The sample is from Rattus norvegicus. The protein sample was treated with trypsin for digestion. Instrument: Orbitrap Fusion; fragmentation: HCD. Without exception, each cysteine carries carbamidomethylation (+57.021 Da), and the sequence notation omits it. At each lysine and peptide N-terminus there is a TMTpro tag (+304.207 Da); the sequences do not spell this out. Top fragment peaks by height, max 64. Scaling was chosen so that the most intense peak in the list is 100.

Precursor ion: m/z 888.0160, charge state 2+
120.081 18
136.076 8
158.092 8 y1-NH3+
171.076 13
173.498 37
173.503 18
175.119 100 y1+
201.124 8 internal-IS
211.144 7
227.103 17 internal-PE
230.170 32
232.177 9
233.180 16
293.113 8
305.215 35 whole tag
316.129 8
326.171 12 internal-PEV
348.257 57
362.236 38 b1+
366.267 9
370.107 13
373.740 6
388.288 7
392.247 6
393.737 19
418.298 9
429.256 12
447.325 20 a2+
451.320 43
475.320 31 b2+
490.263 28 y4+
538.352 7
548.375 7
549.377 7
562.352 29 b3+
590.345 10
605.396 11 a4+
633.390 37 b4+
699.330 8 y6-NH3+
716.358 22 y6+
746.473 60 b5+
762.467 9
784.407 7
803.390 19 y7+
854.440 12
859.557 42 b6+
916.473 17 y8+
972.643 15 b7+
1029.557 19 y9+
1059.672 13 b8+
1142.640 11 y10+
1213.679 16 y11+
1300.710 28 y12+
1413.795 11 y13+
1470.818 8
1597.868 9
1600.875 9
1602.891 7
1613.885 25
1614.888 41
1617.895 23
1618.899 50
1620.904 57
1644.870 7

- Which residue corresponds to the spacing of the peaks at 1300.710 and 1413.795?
  Here the gap is 113.085, a match for leucine or isoleucine (L/I) with its residue mass of 113.084.

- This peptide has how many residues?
  It has 14 residues.

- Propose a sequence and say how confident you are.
    GISALLLSPEVTDR, probability 0.99

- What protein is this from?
  Sodium/calcium exchanger 3 (Slc8a3, P70549), residues 627 to 640.

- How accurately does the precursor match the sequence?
  The error is +0.8 ppm relative to the theoretical m/z of 888.0153.